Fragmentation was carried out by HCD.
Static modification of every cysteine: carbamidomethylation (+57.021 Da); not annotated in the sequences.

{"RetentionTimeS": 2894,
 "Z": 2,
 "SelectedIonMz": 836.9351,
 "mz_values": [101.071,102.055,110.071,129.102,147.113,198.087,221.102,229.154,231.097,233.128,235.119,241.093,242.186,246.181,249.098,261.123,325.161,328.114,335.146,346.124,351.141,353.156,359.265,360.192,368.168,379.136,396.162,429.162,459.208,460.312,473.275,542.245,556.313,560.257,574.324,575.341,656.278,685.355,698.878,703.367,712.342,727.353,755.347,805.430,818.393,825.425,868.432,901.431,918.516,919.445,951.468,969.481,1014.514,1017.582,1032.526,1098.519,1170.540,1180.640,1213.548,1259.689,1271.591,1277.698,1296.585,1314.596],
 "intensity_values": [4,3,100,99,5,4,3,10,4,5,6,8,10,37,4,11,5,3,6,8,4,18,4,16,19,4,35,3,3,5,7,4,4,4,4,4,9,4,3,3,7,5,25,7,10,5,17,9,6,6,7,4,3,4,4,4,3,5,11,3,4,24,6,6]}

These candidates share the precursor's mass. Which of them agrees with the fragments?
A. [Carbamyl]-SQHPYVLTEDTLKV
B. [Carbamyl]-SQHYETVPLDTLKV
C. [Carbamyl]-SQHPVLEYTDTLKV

Option A.

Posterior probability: 99%
Matched peaks: 101.071 -> imm. Q, 102.055 -> imm. E, 110.071 -> imm. H, 229.154 -> y2-NH3+, 231.097 -> int. TE, 233.128 -> int. PY-CO, 235.119 -> int. HP, 241.093 -> b2-H2O+, 242.186 -> int. LK, 246.181 -> y2+, 261.123 -> int. PY, 328.114 -> int. TED-H2O, 346.124 -> int. TED, 359.265 -> y3+, 360.192 -> int. PYV, 368.168 -> a3+, 379.136 -> b3-NH3+, 396.162 -> b3+, 459.208 -> int. LTED, 460.312 -> y4+, 473.275 -> int. PYVL, 574.324 -> int. PYVLT, 575.341 -> y5+, 656.278 -> b5+, 698.878 -> y12-H2O++, 703.367 -> int. PYVLTE, 727.353 -> a6+, 755.347 -> b6+, 805.430 -> y7+, 868.432 -> b7+, 918.516 -> y8+, 951.468 -> b8-H2O+, 969.481 -> b8+, 1017.582 -> y9+, 1098.519 -> b9+, 1180.640 -> y10+, 1213.548 -> b10+, 1259.689 -> y11-H2O+, 1277.698 -> y11+, 1296.585 -> b11-H2O+, 1314.596 -> b11+